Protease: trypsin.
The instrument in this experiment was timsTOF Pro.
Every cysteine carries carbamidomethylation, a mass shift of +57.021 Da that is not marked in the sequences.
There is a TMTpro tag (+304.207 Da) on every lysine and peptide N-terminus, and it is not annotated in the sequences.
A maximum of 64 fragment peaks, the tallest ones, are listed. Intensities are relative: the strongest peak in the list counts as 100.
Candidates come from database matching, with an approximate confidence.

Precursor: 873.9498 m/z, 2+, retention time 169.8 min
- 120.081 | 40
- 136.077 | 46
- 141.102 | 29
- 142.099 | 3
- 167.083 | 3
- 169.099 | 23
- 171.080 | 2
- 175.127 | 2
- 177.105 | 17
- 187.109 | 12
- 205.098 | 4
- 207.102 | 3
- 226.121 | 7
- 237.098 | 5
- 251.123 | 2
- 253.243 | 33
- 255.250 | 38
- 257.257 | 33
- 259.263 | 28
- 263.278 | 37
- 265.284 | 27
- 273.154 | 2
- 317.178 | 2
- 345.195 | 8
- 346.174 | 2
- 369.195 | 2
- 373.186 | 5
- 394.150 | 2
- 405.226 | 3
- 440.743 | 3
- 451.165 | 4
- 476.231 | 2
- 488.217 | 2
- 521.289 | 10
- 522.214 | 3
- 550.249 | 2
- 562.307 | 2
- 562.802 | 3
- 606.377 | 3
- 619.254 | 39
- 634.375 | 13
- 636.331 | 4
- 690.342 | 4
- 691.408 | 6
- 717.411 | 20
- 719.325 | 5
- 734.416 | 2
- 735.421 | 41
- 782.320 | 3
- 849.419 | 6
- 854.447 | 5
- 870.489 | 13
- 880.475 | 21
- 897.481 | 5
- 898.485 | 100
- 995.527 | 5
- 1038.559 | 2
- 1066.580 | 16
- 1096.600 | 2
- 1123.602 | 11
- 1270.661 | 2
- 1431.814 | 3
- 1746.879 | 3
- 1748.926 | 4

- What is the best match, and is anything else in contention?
  TDITYPAGFMDVI
Estimated confidence: 0.99
Could also be: none found

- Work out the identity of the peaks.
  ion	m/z
immonium F	120.081
immonium Y	136.077
internal PA-CO	141.102
internal PA	169.099
internal GF	205.098
internal PAG	226.121
internal PAGF	373.186
internal GFMD	451.165
b2	521.289
a3	606.377
internal PAGFMD	619.254
b3	634.375
b4-H2O	717.411
b4	735.421
y8	849.419
a5	870.489
b5-H2O	880.475
b5	898.485
b6	995.527
b7	1066.580
b8	1123.602
b9	1270.661

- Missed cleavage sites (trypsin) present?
  Missed sites: 0.

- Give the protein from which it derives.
  Small ribosomal subunit protein eS4 (RPS4, P47961), residues 78 to 90 (other genes whose proteins hold it: 6).

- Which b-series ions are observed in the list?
  b2, b3, b4, b5, b6, b7, b8 and b9.

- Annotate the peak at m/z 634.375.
  The annotation at m/z 634.375 is b3, which stands for the first 3 residues (TDI), charge 1+.